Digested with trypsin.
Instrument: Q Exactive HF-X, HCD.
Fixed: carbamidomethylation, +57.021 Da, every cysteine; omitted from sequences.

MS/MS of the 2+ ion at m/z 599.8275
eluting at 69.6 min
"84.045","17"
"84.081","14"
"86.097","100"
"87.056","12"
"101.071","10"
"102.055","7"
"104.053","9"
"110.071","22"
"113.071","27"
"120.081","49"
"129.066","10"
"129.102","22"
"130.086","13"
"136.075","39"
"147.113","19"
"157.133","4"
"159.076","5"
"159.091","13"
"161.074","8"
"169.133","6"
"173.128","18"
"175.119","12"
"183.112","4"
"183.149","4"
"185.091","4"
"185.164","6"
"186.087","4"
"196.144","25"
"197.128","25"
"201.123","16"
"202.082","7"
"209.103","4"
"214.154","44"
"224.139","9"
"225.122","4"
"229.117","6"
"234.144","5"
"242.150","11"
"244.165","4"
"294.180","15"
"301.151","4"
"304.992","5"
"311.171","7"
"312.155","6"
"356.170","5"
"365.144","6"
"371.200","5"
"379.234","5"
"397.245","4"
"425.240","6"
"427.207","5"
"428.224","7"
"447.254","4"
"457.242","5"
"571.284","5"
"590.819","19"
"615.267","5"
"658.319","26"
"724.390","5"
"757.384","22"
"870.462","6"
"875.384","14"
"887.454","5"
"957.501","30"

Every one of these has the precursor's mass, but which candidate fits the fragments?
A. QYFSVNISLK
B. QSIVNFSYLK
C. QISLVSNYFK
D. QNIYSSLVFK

Answer: C
b and y ions matched to peaks: 1 for A, 2 for B, 9 for C and 2 for D.

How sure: 99%
Interpreted peaks: 84.045: immonium Q-NH3, 84.081: immonium K-NH3, 86.097: immonium L/I, 87.056: immonium N, 101.071: a1, 120.081: immonium F, 129.102: y1-H2O, 130.086: y1-NH3, 136.075: immonium Y, 147.113: y1, 173.128: internal IS-CO, 183.112: internal IS-H2O, 201.123: internal IS, 202.082: internal SN, 214.154: a2, 224.139: b2-H2O, 225.122: b2-NH3, 242.150: b2, 294.180: y2, 301.151: internal VSN, 311.171: b3-H2O, 312.155: b3-NH3, 365.144: internal SNY, 425.240: b4-NH3, 457.242: y3, 571.284: y4, 590.819: p-H2O^2+, 658.319: y5, 724.390: b7-H2O, 757.384: y6, 870.462: y7, 887.454: b8-H2O, 957.501: y8